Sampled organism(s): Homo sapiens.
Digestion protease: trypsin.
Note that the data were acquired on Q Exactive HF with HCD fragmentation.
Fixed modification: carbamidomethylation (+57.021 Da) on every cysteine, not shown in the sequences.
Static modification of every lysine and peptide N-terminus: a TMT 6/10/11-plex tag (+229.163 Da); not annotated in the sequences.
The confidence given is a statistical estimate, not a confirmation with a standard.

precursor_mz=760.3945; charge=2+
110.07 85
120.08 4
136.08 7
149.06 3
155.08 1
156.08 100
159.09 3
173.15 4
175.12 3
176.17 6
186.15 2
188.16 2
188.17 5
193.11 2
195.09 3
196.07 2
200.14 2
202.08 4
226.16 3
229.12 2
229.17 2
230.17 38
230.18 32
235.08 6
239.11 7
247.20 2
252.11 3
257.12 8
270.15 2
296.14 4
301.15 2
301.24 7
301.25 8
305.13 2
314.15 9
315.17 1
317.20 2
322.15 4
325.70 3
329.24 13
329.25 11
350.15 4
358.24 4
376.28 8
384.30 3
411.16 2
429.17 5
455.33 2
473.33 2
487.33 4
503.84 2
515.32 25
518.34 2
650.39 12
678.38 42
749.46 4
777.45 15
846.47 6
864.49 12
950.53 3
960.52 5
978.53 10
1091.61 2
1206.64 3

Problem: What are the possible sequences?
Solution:
1. VWYVSNIDGTH 99%

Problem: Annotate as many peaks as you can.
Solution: immonium H 110.07, immonium Y 136.08, y1 156.08, immonium W 159.09, internal SN 202.08, internal ID 229.12, intact tag 230.17, y2-H2O 239.11, y2 257.12, y3-H2O 296.14, internal VSN 301.15, a1 301.24, y3 314.15, internal SNI 315.17, internal WY-CO 322.15, b1 329.24, internal WY 350.15, y4-H2O 411.16, y4 429.17, a2 487.33, b2 515.32, a3 650.39, b3 678.38, a4 749.46, b4 777.45, b5-H2O 846.47, b5 864.49, a6 950.53, b6-H2O 960.52, b6 978.53, b7 1091.61, b8 1206.64

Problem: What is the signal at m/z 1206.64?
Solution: m/z 1206.64 is identified as b8, representing the first 8 residues (VWYVSNID), charge 1+.

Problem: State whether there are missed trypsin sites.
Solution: No, none.

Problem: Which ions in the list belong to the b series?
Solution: b1, b2, b3, b4, b5, b6, b7 and b8.